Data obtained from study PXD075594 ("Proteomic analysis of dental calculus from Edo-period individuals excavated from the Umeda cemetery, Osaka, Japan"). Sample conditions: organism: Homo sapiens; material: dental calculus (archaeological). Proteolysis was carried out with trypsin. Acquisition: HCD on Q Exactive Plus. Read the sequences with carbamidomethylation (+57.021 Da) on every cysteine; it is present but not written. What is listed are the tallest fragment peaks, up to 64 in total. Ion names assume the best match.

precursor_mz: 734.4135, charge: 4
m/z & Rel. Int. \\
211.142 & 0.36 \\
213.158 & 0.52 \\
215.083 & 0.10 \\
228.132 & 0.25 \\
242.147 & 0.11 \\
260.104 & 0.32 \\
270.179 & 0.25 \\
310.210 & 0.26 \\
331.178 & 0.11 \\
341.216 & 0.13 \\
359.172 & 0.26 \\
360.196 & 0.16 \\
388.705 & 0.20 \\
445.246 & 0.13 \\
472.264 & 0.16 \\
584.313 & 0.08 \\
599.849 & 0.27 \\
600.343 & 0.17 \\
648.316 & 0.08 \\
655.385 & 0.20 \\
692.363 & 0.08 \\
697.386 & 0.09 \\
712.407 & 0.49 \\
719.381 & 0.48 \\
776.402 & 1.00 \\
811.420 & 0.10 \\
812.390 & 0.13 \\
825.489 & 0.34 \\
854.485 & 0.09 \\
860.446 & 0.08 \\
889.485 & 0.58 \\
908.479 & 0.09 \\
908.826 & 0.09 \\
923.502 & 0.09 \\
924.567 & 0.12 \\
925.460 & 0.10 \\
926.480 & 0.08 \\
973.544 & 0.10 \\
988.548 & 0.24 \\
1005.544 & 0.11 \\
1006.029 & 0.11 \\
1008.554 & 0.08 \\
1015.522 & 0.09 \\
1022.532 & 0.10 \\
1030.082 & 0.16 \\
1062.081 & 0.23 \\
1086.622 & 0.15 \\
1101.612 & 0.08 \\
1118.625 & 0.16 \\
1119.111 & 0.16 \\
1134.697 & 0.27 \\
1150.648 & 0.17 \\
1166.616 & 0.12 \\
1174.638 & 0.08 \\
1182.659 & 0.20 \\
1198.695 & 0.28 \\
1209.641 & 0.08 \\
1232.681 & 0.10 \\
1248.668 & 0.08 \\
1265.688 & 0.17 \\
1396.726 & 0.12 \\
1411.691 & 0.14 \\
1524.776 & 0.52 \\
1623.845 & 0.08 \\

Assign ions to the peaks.
211.142,int(LP)
213.158,b2
228.132,int(VQ)
242.147,int(QI)
260.104,int(GAM)
270.179,b3
310.210,int(PLV)
341.216,b4
359.172,int(MVQ)
360.196,y6²⁺
388.705,y7²⁺
445.246,y8²⁺
599.849,y11²⁺
655.385,y6-CH4SO
712.407,y7-CH4SO
719.381,y6
776.402,y7
825.489,y8-CH4SO
889.485,y8
973.544,y17-CH4SO²⁺
988.548,y9
1005.544,y17²⁺
1030.082,y18-CH4SO²⁺
1062.081,y18²⁺
1086.622,y19-CH4SO²⁺
1118.625,y19²⁺
1134.697,y11-CH4SO
1150.648,y20-CH4SO²⁺
1182.659,y20²⁺
1198.695,y11
1623.845,b14

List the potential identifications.
IVGAMVQIITYRDYLPLVLGPTAM(ox)RK
How sure: 0.99
Other candidates: -

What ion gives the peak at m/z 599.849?
m/z 599.849 = y11²⁺; the last 11 residues (PLVLGPTAMRK), charge 2+.

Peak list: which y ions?
y6, y7, y8, y9, y11, y17, y18, y19 and y20.

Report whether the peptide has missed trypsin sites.
Yes: after R12 and R25 (2 in all).